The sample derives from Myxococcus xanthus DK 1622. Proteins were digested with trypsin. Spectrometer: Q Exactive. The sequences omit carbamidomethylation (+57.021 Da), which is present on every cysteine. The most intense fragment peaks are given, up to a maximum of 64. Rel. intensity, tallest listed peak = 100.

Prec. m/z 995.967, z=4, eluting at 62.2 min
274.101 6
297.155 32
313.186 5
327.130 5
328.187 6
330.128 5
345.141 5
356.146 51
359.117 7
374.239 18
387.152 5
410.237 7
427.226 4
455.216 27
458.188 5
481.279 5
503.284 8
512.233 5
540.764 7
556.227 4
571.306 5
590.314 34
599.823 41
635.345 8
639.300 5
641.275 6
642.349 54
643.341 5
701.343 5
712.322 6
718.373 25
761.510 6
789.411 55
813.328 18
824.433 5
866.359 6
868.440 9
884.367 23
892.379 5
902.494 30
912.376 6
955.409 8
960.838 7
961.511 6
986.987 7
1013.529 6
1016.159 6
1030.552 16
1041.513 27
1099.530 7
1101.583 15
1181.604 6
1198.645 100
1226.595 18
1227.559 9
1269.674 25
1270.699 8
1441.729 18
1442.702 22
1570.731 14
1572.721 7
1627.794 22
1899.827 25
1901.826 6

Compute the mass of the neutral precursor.
Computed: 3979.839 Da. Method: (m/z − 1.00728) × 4.

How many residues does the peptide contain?
38 residues.

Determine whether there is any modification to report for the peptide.
Negative.

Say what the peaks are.
int SEG 274.10, int PAQ 297.16, int AQL 313.19, int QSE-18 327.13, b(3) 328.19, int AEE 330.13, int QSE 345.14, int PEE 356.15, int GEGD 359.12, y(3) 374.24, int EGAE 387.15, int PAQL 410.24, int PEEV 455.22, int PAQLA 481.28, y(4) 503.28, int PEEVG 512.23, b(10)-18(2+) 540.76, b(5) 571.31, y(5) 590.31, y(11)(2+) 599.82, y(12)(2+) 635.35, int PEEVGE 641.28, b(6) 642.35, y(6)-17 701.34, y(6) 718.37, y(7) 789.41, b(8) 868.44, y(8) 902.49, y(9)-17 1013.53, y(9) 1030.55, y(20)(2+) 1041.51, y(10) 1101.58, y(11)-17 1181.60, y(11) 1198.65, b(11) 1226.60, y(12) 1269.67, y(14) 1441.73, b(15) 1570.73, y(16) 1627.79, b(18) 1899.83

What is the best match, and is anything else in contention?
* DVIKDAPEETQSEGAEEAPEEVGEGDAPAQLAQSELNK, 99%

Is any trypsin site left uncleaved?
1 left uncut: after K4.

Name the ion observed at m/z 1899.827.
The peak at m/z 1899.827 belongs to b(18), i.e. the first 18 residues (DVIKDAPEETQSEGAEEA), charge 1+.

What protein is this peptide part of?
RNA polymerase sigma factor RpoD (rpoD, P17531), residues 261 to 298.

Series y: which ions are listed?
y3, y4, y5, y6, y7, y8, y9, y10, y11, y12, y14, y16 and y20.